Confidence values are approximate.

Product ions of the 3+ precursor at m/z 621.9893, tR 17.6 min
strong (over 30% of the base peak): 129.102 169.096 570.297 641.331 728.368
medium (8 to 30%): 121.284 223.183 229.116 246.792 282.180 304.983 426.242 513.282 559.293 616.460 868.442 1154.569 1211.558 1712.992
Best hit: KPALDKGPGSGQSAGSGPPR
P(correct): 90%
Molecular formula: C78H130N26O27; Monoisotopic mass: 1862.9599 Da; Precursor mass error: -7.4 ppm; Backbone bonds with an ion: 8 of 19; Protein's organism: Mus musculus; Measured neutral mass: 1862.946 Da; Stretches of unproven order: P2-K6, P8-Q12, G17-R20
Assignments:
m/z 169.10: internal-PA
m/z 229.12: internal-LD
m/z 282.18: internal-PAL
m/z 426.24: y4
m/z 513.28: y5
m/z 570.30: y6
m/z 641.33: y7
m/z 728.37: y8
m/z 868.44: y19^2+
m/z 1154.57: y13
m/z 1211.56: y14

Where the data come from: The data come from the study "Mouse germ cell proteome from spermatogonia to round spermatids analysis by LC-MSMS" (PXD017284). Sample from Mus musculus. Experimental condition: material: male germ cells; fraction: fraction 4. Enzyme used for proteolysis: trypsin. Instrument = Q Exactive HF; fragmentation = HCD.